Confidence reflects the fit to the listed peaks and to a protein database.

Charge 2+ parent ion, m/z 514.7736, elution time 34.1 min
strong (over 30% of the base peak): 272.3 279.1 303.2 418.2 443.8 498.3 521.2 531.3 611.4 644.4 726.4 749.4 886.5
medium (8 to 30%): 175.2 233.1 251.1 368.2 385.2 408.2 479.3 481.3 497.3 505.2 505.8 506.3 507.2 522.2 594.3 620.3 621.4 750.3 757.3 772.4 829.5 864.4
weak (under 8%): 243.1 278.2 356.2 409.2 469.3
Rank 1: AAGGQLIDQR
Conf.: near certain
Modifications: none
Explained intensity: 61%
Assignments:
175.2	y1
303.2	y2
368.2	b5-NH3
385.2	b5
418.2	y3
443.8	y8++
479.3	y9++
481.3	b6-NH3
498.3	b6
505.8	p-H2O++
531.3	y4
594.3	b7-NH3
611.4	b7
644.4	y5
726.4	b8
772.4	y6
829.5	y7
886.5	y8

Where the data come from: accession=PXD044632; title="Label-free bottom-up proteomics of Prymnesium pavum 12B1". Species: Prymnesium parvum. Recorded for this sample: strain: 12B1; material: lyophilized cell pellet; extract: tryptic peptides (urea/SDS lysate). The proteins were cleaved with trypsin. Data were collected with CID fragmentation on Orbitrap Fusion. Fragment m/z values are accurate only to about 0.5.